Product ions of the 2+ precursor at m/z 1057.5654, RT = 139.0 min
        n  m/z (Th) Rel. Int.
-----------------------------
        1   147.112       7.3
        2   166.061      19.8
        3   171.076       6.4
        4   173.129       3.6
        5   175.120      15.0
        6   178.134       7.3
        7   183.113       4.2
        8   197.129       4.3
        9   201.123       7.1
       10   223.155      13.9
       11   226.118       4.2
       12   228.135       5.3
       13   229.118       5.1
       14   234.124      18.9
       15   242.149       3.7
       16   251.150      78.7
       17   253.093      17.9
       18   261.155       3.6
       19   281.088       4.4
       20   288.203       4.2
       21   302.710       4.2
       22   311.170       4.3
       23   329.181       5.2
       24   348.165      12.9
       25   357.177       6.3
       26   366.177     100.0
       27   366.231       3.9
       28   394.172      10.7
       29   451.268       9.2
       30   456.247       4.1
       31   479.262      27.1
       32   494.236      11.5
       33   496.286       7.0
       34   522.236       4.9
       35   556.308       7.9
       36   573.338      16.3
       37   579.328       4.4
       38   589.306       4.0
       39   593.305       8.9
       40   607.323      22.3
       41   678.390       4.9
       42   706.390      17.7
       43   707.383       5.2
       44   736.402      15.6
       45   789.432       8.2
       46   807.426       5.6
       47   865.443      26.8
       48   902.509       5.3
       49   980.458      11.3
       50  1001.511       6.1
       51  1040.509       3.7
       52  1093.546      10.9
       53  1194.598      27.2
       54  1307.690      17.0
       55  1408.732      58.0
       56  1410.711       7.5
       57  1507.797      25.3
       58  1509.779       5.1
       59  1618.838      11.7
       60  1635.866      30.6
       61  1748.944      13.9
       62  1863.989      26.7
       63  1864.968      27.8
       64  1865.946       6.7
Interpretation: LHDIQVTLTLDEYPTSLR 99%
Precursor mass error: +5.1 ppm; Bonds covered: 14 of 17; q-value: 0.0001; Protein: DNA replication licensing factor mcm-5 (mcm-5, Q21902); Residues: 121-138; Stretches of unproven order: L1-H2, P14-S16
Fragment matches:
173.129 int(VT-CO)
175.120 y1
183.113 int(VT-H2O)
201.123 int(VT)
223.155 a2
228.135 int(QV)
229.118 int(DI)
242.149 int(IQ)
251.150 b2
253.093 int(HD)
288.203 y2
311.170 int(QVT-H2O)
329.181 int(QVT)
348.165 b3-H2O
357.177 int(DIQ)
366.177 b3
451.268 a4
456.247 int(DIQV)
479.262 b4
494.236 int(HDIQ)
556.308 y5-NH3
573.338 y5
579.328 a5
589.306 b5-H2O
607.323 b5
678.390 a6
706.390 b6
736.402 y6
789.432 b7-H2O
807.426 b7
865.443 y7
902.509 b8-H2O
980.458 y8
1093.546 y9
1194.598 y10
1307.690 y11
1408.732 y12
1507.797 y13
1618.838 y14-NH3
1635.866 y14
1748.944 y15
1863.989 y16

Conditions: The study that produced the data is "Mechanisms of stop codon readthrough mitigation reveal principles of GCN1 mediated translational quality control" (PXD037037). Organisms in this study: Caenorhabditis elegans and Homo sapiens. Protein cleavage by trypsin. Acquisition: HCD on Q Exactive HF.